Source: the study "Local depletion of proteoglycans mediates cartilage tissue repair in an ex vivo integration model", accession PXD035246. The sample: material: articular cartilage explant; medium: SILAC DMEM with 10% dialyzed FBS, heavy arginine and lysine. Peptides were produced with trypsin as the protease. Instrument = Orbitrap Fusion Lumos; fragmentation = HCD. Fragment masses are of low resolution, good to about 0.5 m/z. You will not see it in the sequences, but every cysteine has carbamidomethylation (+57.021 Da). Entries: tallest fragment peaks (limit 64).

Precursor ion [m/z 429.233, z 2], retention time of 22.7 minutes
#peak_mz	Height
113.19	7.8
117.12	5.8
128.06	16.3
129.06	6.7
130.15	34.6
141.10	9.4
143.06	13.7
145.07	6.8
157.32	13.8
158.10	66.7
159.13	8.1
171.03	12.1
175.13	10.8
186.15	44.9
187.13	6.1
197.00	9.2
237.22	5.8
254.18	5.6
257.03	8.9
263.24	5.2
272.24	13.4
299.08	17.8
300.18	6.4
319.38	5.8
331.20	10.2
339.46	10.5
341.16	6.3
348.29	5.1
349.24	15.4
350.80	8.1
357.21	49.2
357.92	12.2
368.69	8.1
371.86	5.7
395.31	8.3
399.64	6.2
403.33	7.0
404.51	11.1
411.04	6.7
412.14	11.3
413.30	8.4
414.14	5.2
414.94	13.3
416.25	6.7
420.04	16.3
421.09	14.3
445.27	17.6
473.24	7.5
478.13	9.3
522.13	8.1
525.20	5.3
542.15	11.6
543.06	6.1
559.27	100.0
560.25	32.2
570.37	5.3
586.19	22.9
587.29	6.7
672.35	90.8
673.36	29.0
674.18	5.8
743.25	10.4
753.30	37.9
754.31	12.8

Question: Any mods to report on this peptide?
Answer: Nope.

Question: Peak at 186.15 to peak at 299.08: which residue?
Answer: The two peaks differ by 112.93; this matches leucine or isoleucine (L/I), residue mass 113.08.

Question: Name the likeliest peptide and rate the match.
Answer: NAINNGVR
Confidence in the match: 99%

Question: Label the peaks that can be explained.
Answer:
- a_2, 158.10
- y_1, 175.13
- b_2, 186.15
- b_3, 299.08
- y_3, 331.20
- y_4, 445.27
- y_5, 559.27
- y_5+i, 560.25
- y_6, 672.35
- y_6+i, 673.36
- y_7, 743.25

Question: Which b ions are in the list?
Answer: b2 and b3.

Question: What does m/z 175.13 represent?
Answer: The m/z 175.13 peak is y_1, meaning the last residue (R), charge 1+.